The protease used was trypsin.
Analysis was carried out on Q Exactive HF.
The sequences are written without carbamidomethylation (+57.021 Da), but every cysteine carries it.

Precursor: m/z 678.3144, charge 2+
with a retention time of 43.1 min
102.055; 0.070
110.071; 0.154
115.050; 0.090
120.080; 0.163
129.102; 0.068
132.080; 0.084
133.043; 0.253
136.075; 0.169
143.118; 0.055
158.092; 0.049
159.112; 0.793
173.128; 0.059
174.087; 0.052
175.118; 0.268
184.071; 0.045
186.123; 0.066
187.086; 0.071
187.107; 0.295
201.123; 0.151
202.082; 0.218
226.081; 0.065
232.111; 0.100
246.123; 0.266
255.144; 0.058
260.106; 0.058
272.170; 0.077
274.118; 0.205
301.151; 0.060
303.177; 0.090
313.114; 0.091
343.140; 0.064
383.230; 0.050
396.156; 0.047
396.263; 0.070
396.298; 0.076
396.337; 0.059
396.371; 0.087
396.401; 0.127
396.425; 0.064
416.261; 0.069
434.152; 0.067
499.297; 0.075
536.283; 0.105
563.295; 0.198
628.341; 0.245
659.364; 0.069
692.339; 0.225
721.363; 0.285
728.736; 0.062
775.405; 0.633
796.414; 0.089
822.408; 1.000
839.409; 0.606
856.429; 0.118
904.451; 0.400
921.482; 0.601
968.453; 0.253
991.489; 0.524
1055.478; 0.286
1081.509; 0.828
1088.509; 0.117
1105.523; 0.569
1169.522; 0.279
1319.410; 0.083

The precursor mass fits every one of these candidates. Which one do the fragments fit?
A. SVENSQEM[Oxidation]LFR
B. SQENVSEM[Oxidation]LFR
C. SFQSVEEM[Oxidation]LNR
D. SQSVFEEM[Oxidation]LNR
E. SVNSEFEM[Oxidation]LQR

Best fit: E
Series b and y, matched ions: 4 for A, 1 for B, 1 for C, 1 for D and 11 for E.

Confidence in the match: firm
Annotated peaks: 159.112 a2 | 775.405 y6-CH4SO | 839.409 y6 | 1105.523 y9-CH4SO | 991.489 y8-CH4SO | 904.451 y7-CH4SO | 187.107 b2 | 1055.478 y8 | 1169.522 y9 | 175.118 y1 | 968.453 y7 | 628.341 y5-CH4SO | 692.339 y5 | 563.295 y4 | 120.080 imm(F) | 303.177 y2 | 499.297 y4-CH4SO | 102.055 imm(E) | 416.261 y3 | 301.151 b3 | 158.092 y1-NH3
Likely interfering peptide: SWCVTGQTYPR, 2+, precursor 677.81. Ions: 272.170 y2 | 274.118 b2 | 434.152 b3 | 536.283 y4 | 721.363 y6 | 822.408 y7 | 921.482 y8 | 1081.509 y9